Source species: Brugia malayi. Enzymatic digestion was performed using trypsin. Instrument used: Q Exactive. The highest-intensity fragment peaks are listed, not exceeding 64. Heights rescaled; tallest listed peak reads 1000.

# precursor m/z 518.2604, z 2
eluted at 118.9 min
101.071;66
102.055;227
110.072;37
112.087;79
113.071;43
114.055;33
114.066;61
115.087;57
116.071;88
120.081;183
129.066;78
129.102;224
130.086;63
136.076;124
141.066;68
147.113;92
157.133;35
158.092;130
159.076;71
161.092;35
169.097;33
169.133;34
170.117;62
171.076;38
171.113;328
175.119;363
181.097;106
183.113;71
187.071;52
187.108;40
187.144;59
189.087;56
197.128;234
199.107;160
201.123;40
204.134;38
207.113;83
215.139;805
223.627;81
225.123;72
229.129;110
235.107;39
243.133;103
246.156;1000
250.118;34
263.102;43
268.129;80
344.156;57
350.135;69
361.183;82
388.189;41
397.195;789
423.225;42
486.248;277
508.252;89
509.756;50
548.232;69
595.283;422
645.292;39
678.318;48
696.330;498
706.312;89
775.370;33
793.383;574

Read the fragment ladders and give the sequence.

Given a precursor m/z of 518.2604 and a charge of 2+, the neutral mass equals 1034.506 Da.

y ladder, read from the C-terminal end, beginning with water plus a proton (19.018):
y1 175.119: +156.101 = R
y2 246.156: +71.037 = A
y3 361.183: +115.027 = D
y4 508.252: +147.069 = F
y5 595.283: +87.031 = S
y6 696.330: +101.047 = T
y7 793.383: +97.053 = P
What remains between the final y ion and the whole peptide (MH+)? 242.13 = a gap consistent with E + L/I, or K + N

Result: [gap 242.13]PTSFDAR, incomplete where a mass is shown.

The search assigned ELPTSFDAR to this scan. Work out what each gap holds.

Gap 242.13 -> EL (242.127)
Calculated mass 1034.503 Da; observed 1034.506 Da.

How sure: 99%
Identified fragments: 102.06 is a1; 112.09 is imm(R-17); 120.08 is imm(F); 158.09 is y1-17; 159.08 is DA-28 internal; 161.09 is TS-28 internal; 171.08 is TS-18 internal; 171.11 is PT-28 internal; 175.12 is y1; 181.10 is PT-18 internal; 187.07 is DA internal; 189.09 is TS internal; 199.11 is PT internal; 207.11 is SF-28 internal; 215.14 is a2; 225.12 is b2-18; 229.13 is y2-17; 235.11 is SF internal; 243.13 is b2; 246.16 is y2; 263.10 is FD internal; 344.16 is y3-17; 350.14 is SFD internal; 361.18 is y3; 388.19 is y7-18^2; 397.20 is y7^2; 423.23 is b4-18; 508.25 is y4; 548.23 is PTSFD internal; 595.28 is y5; 678.32 is y6-18; 696.33 is y6; 775.37 is y7-18; 793.38 is y7